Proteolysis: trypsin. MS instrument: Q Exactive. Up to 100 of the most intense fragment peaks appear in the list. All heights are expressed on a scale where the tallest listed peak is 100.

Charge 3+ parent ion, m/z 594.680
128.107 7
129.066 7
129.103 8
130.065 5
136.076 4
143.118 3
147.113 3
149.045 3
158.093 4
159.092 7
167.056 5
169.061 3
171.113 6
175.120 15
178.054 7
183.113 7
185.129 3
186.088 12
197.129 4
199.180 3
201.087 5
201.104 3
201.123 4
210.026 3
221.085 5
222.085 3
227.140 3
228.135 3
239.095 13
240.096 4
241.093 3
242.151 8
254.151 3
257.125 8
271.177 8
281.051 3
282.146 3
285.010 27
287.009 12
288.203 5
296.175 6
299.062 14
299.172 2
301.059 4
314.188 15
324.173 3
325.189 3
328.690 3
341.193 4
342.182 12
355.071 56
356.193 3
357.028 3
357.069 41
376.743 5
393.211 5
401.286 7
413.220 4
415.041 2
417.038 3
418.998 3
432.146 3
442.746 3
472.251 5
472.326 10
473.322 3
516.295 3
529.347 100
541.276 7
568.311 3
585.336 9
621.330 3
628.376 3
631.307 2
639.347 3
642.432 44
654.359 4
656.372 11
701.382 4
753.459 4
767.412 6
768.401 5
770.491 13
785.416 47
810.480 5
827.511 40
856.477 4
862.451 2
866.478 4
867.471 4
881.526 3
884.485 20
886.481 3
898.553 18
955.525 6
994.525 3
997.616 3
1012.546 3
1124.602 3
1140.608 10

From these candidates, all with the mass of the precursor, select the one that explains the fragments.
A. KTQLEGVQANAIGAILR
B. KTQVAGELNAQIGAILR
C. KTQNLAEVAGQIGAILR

C: KTQNLAEVAGQIGAILR.

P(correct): 0.99
Annotated peaks: y1 (175.120), y2 (288.203), y3 (401.286), y4 (472.326), y5 (529.347), y6 (642.432), y7 (770.491), y8 (827.511), y9 (898.553), y10 (997.616), b4 (472.251), b5 (585.336), b6 (656.372), b6²⁺ (328.690), b7 (785.416), b7²⁺ (393.211), b8 (884.485), b8²⁺ (442.746), b9 (955.525), b10 (1012.546), b11 (1140.608), y1-NH3 (158.093), y2-NH3 (271.177), y7-NH3 (753.459), y8-NH3 (810.480), y9-NH3 (881.526), b5-NH3 (568.311), b6-NH3 (639.347), b7-H2O (767.412), b8-H2O (866.478), b10-H2O (994.525), a6 (628.376), int. AG (129.066), int. VA-CO (143.118), int. VA (171.113), int. LA (185.129), int. GQ (186.088), int. AE (201.087), int. NL (228.135), int. QI (242.151), int. AGQ (257.125), int. NLA (299.172), int. QNL (356.193)